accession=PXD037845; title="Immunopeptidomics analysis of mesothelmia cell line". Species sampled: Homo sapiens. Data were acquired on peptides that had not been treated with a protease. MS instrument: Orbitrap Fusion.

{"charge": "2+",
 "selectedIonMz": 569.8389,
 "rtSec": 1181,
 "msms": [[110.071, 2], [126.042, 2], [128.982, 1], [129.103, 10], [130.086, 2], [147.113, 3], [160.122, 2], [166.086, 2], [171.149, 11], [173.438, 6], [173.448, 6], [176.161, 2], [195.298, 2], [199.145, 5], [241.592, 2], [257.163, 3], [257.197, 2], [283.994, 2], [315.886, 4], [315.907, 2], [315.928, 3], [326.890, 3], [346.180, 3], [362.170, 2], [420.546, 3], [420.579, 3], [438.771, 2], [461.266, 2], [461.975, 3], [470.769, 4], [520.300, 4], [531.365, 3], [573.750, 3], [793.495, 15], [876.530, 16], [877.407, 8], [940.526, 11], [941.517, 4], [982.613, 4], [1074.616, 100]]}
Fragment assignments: 147.113 y1, 531.365 y4, 793.495 y6, 940.526 y7, 470.769 y7^2, 520.300 y8^2, 199.145 b2, 346.180 b3, 129.103 y1-H2O, 130.086 y1-NH3, 257.197 y2-H2O, 876.530 y7-CH4SO, 438.771 y7-CH4SO^2, 171.149 a2
Sequence: VVM(ox)YVQKKK
Est. probability: 99%
PTMs: oxidation on M3 | Formula: C52H91N13O13S | Calculated monoisotopic mass: 1137.6580 Da | Precursor mass error: +4.6 ppm | Share of listed intensity explained: 35% | Cleavages seen: 5 of 8 | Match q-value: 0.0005 | Protein: Small integral membrane protein 29 (SMIM29, Q86T20) | Location: 37-45 | Stretches of unproven order: Y4-V5, Q6-K8